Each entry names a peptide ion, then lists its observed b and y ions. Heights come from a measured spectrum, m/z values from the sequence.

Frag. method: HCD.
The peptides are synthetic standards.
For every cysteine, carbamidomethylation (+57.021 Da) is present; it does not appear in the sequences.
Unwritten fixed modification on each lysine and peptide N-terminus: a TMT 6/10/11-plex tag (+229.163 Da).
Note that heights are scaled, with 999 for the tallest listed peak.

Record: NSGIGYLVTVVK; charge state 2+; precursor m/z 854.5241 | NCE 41
344.21;539 <b1>
376.28;999 <y1>
431.25;340 <b2>
475.34;629 <y2>
488.27;859 <b3>
574.41;260 <y3>
601.35;470 <b4>
658.37;769 <b5>
675.46;450 <y4>
774.53;220 <y5>
821.44;949 <b6>
887.61;110 <y6>
934.52;639 <b7>
1033.59;300 <b8>
1050.68;40 <y7>
1107.70;100 <y8>
1134.64;180 <b9>
1220.78;10 <y9>
1233.70;50 <b10>
1277.80;20 <y10>
1332.77;40 <b11>
1364.84;20 <y11>

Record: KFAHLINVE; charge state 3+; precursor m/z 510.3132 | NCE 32
148.06;60 <y1>
247.13;50 <y2>
361.17;10 <y3>
403.27;80 <b3++>
471.80;999 <b4++>
528.34;669 <b5++>
584.88;260 <b6++>
641.91;490 <b7++>
691.44;20 <b8++>
805.53;30 <b3>
942.59;10 <b4>

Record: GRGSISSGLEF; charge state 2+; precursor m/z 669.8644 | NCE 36
166.09;240 <y1>
295.13;60 <y2>
350.72;20 <b5++>
394.23;60 <b6++>
437.75;120 <b7++>
443.29;40 <b2>
466.26;909 <b8++>
500.31;30 <b3>
522.80;629 <b9++>
587.32;999 <b10++>
700.43;50 <b5>
787.46;60 <b6>
874.49;90 <b7>
931.52;799 <b8>
1044.60;230 <b9>
1173.64;130 <b10>

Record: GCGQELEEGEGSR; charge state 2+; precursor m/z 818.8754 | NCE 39
175.12;559 <y1>
262.15;170 <y2>
287.19;340 <b1>
319.17;849 <y3>
447.22;270 <b2>
448.22;130 <y4>
504.24;170 <b3>
505.24;979 <y5>
632.30;360 <b4>
634.28;629 <y6>
761.34;999 <b5>
763.32;170 <y7>
874.43;440 <b6>
876.41;390 <y8>
1003.47;679 <b7>
1005.45;160 <y9>
1132.51;270 <b8>
1133.51;240 <y10>
1190.53;250 <y11>
1318.58;300 <b10>

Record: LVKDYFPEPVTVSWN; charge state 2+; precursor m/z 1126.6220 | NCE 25
133.06;54 <y1>
319.14;339 <y2>
406.17;178 <y3>
442.32;89 <b2>
606.29;232 <y5>
725.92;553 <b8++>
799.58;161 <b3>
802.41;500 <y7>
823.98;820 <b10++>
874.51;571 <b11++>
914.61;410 <b4>
924.04;999 <b12++>
967.56;803 <b13++>
1028.50;392 <y9>
1060.60;143 <b14++>
1077.67;143 <b5>
1224.74;624 <b6>
1450.83;232 <b8>

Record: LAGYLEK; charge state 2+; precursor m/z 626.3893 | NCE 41
343.25;999 <b1>
376.28;879 <y1>
414.29;539 <b2>
471.31;639 <b3>
505.32;519 <y2>
618.40;460 <y3>
634.38;769 <b4>
747.46;350 <b5>
781.47;160 <y4>
838.49;390 <y5>
876.50;240 <b6>
909.52;559 <y6>

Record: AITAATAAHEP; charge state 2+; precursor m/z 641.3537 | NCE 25
382.17;30 <y3>
519.30;230 <b9++>
583.82;999 <b10++>
829.50;20 <b7>
900.54;90 <b8>
1037.59;10 <b9>

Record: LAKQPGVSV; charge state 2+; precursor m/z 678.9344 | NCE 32
205.12;40 <y2>
343.25;180 <b1>
414.29;80 <b2>
450.31;539 <b4++>
458.26;230 <y5>
498.83;30 <b5++>
527.34;420 <b6++>
576.88;999 <b7++>
586.32;20 <y6>
620.39;440 <b8++>
771.55;60 <b3>
899.61;140 <b4>
943.58;30 <y7>
1014.61;70 <y8>

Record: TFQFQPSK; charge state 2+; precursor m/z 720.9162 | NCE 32
331.22;250 <b1>
376.28;150 <y1>
463.31;50 <y2>
478.29;200 <b2>
560.36;999 <y3>
606.34;360 <b3>
688.42;170 <y4>
753.41;280 <b4>
835.49;250 <y5>
881.47;569 <b5>
963.55;120 <y6>
978.52;10 <b6>
1065.56;40 <b7>
1110.61;180 <y7>

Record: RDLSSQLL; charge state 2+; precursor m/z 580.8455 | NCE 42
132.10;210 <y1>
245.19;140 <y2>
351.21;110 <b4++>
386.27;70 <b1>
394.73;330 <b5++>
458.76;999 <b6++>
501.30;460 <b2>
515.30;160 <b7++>
614.38;30 <b3>
701.41;60 <b4>
788.45;270 <b5>
916.50;350 <b6>

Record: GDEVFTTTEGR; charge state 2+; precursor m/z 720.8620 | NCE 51
175.12;270 <y1>
232.14;380 <y2>
287.19;80 <b1>
361.18;50 <y3>
402.22;679 <b2>
462.23;30 <y4>
531.26;999 <b3>
563.28;20 <y5>
630.33;390 <b4>
664.33;20 <y6>
777.40;80 <b5>
811.39;10 <y7>

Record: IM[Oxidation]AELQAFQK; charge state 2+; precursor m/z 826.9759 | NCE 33
343.25;999 <b1>
376.28;739 <y1>
490.29;220 <b2>
504.33;440 <y2>
561.33;90 <b3>
651.40;380 <y3>
690.37;220 <b4>
722.44;400 <y4>
803.45;140 <b5>
850.50;260 <y5>
931.51;130 <b6>
963.58;220 <y6>
1002.55;100 <b7>
1092.63;110 <y7>
1149.62;60 <b8>
1163.66;120 <y8>
1277.68;40 <b9>
1310.70;60 <y9>

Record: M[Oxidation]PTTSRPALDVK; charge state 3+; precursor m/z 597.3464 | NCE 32
376.28;160 <y1>
377.21;260 <b1>
436.28;100 <y6++>
460.25;340 <b6++>
475.34;639 <y2>
514.33;40 <y7++>
544.29;10 <b8++>
557.84;70 <y8++>
590.37;220 <y3>
600.83;20 <b9++>
608.37;160 <y9++>
658.35;400 <b10++>
676.35;40 <b4>
703.46;110 <y4>
707.42;999 <y11++>
763.39;30 <b5>
774.49;50 <y5>
871.55;380 <y6>